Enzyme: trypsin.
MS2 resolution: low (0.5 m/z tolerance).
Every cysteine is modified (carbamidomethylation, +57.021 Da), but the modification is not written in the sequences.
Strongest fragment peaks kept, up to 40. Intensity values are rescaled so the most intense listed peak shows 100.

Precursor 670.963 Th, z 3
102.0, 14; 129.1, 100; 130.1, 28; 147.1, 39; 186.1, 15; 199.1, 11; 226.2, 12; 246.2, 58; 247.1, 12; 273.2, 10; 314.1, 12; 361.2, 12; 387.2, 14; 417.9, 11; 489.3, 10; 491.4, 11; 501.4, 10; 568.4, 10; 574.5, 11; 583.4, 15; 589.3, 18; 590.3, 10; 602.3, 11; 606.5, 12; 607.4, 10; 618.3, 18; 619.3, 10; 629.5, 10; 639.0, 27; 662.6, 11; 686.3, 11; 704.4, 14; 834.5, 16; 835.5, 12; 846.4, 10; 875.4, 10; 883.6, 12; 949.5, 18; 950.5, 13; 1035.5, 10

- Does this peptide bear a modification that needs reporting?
  No, nothing to report.

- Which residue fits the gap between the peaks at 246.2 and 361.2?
  The separation is 115.0, consistent with aspartate (D) at residue mass 115.0.

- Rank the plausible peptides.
  SGKNSQEDSEDSEEKDVK
How sure: firm, 99%

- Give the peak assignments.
    129.1 y1-H2O
  147.1 y1
  246.2 y2
  273.2 b3
  361.2 y3
  387.2 b4
  417.9 y7 2+
  489.3 y4
  583.4 y10 2+
  589.3 b11 2+ or b16 3+
  602.3 b6
  618.3 y5
  619.3 y5 M+1
  834.5 y7
  846.4 b8
  883.6 b16 2+
  949.5 y8
  950.5 y8 M+1